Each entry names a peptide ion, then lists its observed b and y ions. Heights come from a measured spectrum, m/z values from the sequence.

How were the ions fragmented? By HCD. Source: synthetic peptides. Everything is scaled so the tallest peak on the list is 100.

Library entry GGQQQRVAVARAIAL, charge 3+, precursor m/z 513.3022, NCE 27
<pre>
[115.050, 15] (b2)
[132.102, 39] (y1)
[203.139, 30] (y2)
[243.109, 15] (b3)
[328.167, 17] (b6++)
[357.237, 2] (y7++)
[371.167, 6] (b4)
[377.701, 12] (b7++)
[413.220, 16] (b8++)
[462.754, 2] (b9++)
[499.226, 2] (b5)
[520.340, 25] (y10++)
[543.361, 7] (y5)
[576.323, 5] (b11++)
[584.370, 51] (y11++)
[611.842, 15] (b12++)
[614.398, 39] (y6)
[648.399, 100] (y12++)
[655.327, 9] (b6)
[668.384, 52] (b13++)
[703.902, 91] (b14++)
[712.428, 24] (y13++)
[713.467, 59] (y7)
[754.395, 5] (b7)
[784.504, 39] (y8)
[825.433, 8] (b8)
[883.572, 5] (y9)
</pre>

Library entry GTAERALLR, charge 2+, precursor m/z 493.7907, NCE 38
<pre>
[159.076, 18] (b2)
[175.119, 100] (y1)
[230.114, 3] (b3)
[288.203, 11] (y2)
[314.716, 17] (y5++)
[359.156, 3] (b4)
[379.238, 2] (y6++)
[401.287, 12] (y3)
[414.756, 4] (y7++)
[465.280, 3] (y8++)
[472.324, 26] (y4)
[515.257, 10] (b5)
[586.294, 11] (b6)
[699.378, 31] (b7)
[812.462, 30] (b8)
</pre>

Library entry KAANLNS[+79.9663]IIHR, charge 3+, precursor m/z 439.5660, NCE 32
<pre>
[156.593, 9] (y2++)
[175.119, 38] (y1)
[200.139, 10] (b2)
[213.135, 9] (y3++)
[249.655, 1] (b5++)
[271.176, 4] (b3)
[312.178, 57] (y2)
[353.176, 2] (y5++)
[385.219, 12] (b4)
[425.262, 100] (y3)
[498.303, 19] (b5)
[538.346, 17] (y4)
[612.346, 11] (b6)
</pre>

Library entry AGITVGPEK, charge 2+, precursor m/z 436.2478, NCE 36
<pre>
[129.066, 6] (b2)
[147.113, 12] (y1)
[242.150, 4] (b3)
[276.155, 5] (y2)
[343.198, 3] (b4)
[373.208, 37] (y3)
[430.230, 100] (y4)
[529.298, 27] (y5)
[630.346, 52] (y6)
[743.430, 3] (y7)
[800.451, 7] (y8)
</pre>

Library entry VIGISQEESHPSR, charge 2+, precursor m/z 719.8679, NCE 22
<pre>
[175.119, 6] (y1)
[213.160, 19] (b2)
[262.151, 2] (y2)
[270.181, 26] (b3)
[359.204, 64] (y3)
[383.265, 18] (b4)
[470.297, 4] (b5)
[496.263, 13] (y4)
[528.739, 9] (y9++)
[583.295, 12] (y5)
[585.281, 9] (y10++)
[598.356, 4] (b6)
[613.792, 100] (y11++)
[670.334, 15] (y12++)
[712.337, 15] (y6)
[727.398, 8] (b7)
[841.380, 13] (y7)
[856.441, 5] (b8)
[943.473, 4] (b9)
[969.438, 10] (y8)
[1056.470, 61] (y9)
[1080.532, 33] (b10)
[1169.555, 3] (y10)
[1226.576, 26] (y11)
</pre>

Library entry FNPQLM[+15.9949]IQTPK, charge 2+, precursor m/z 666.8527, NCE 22
<pre>
[244.166, 3] (y2)
[262.119, 9] (b2)
[345.213, 3] (y3)
[473.272, 1] (y4)
[536.297, 100] (y9++)
[586.356, 1] (y5)
[593.318, 2] (y10++)
[733.391, 3] (y6)
[846.475, 3] (y7)
[1071.587, 9] (y9)
</pre>